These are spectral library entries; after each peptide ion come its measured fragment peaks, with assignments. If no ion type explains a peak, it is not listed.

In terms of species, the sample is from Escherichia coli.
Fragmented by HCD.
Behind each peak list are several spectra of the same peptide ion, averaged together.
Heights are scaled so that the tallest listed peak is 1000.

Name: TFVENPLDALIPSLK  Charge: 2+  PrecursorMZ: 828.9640
{120.081, 158} imm. F
{129.102, 82} y1-H2O
{130.086, 35} y1-NH3
{147.113, 82} y1
{167.081, 28} internal PS-H2O
{173.128, 25} internal SL-CO
{185.092, 37} internal PS
{185.128, 23} internal AL
{199.180, 59} internal LI-CO
{201.123, 75} internal SL
{216.098, 18} internal EN-CO
{219.149, 39} internal FV-CO
{221.128, 610} a2
{226.082, 20} internal EN-H2O
{227.175, 45} internal LI
{244.093, 47} internal EN
{247.144, 39} internal FV
{249.123, 701} b2
{260.197, 73} y2
{325.187, 21} internal NPL
{326.171, 160} internal PLD
{330.180, 27} b3-H2O
{343.161, 93} internal VEN
{347.229, 57} y3
{348.192, 169} b3
{376.187, 29} internal FVE
{397.208, 109} internal PLDA
{426.272, 65} y4-H2O
{444.281, 1000} y4
{449.240, 20} a4
{477.235, 76} b4
{533.829, 68} y10²⁺
{557.366, 127} y5
{573.265, 21} b5-H2O
{574.250, 45} b5-NH3
{591.277, 38} b5
{670.451, 51} y6
{671.307, 31} b6-NH3
{741.489, 93} y7
{856.516, 108} y8
{899.419, 24} b8-NH3
{987.482, 31} b9
{1066.651, 415} y10
{1180.693, 149} y11
{1309.736, 131} y12
{1408.804, 59} y13
How sure: 0.99

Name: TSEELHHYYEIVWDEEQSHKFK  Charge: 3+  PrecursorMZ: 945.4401
{266.164, 47} internal HK
{294.183, 171} y2
{422.279, 86} y3
{447.176, 63} b4
{516.761, 65} y8²⁺
{559.337, 68} y4
{580.757, 114} b9²⁺
{645.279, 1000} b10²⁺
{667.317, 172} y10²⁺
{669.330, 55} a6
{697.317, 94} b6
{701.821, 436} b11²⁺
{716.851, 92} y11²⁺
{751.355, 128} b12²⁺
{774.426, 69} y6
{834.378, 102} b7
{903.469, 101} y7
{939.443, 95} prec-H2O³⁺
{997.447, 102} b8
{1032.514, 160} y8
{1069.509, 106} y16²⁺
{1129.535, 68} y9-H2O
{1138.039, 82} y17²⁺
{1147.546, 338} y9
{1160.504, 63} b9
{1271.078, 71} b20²⁺
{1289.555, 250} b10
{1333.630, 566} y10
{1402.633, 210} b11
{1432.699, 187} y11
{1501.706, 220} b12
How sure: 0.99